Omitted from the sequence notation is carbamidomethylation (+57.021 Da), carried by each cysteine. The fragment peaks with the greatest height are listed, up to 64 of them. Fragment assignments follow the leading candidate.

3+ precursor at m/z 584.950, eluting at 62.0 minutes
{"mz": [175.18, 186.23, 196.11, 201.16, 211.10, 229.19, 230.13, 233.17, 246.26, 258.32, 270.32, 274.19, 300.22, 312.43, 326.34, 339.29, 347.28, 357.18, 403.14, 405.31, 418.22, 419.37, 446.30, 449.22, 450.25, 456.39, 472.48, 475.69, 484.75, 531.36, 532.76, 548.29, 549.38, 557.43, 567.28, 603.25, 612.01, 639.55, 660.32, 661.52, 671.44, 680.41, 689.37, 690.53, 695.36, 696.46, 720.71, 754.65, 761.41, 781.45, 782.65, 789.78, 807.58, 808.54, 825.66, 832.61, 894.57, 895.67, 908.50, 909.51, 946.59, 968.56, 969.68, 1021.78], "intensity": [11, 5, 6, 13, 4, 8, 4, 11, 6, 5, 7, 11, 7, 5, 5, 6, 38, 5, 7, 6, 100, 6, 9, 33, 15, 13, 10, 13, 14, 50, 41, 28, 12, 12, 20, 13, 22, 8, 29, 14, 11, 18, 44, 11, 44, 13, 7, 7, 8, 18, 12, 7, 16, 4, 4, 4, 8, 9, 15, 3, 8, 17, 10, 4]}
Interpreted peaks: 175.18 y1; 186.23 b2; 229.19 y2-NH3; 246.26 y2; 347.28 y3; 418.22 y4; 419.37 y4 M+1; 531.36 y5; 532.76 y9++; 603.25 b10-NH3++ or b10-H2O++; 612.01 b10++; 660.32 y6; 661.52 y6 M+1; 671.44 b6-H2O; 689.37 b6; 690.53 b6 M+1; 807.58 y7; 808.54 y7 M+1; 946.59 b8
Interpretation: GKWSETPCFEIATAR - 99%
Formula: C77H117N21O24S; Calculated monoisotopic mass: 1751.8301 Da; Cleavages seen: 9 of 14; Order not fixed by the main ion series: G1-K2, W3-T6, P7-C8

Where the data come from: The protease used was trypsin. MS2 resolution: low (0.5 m/z tolerance).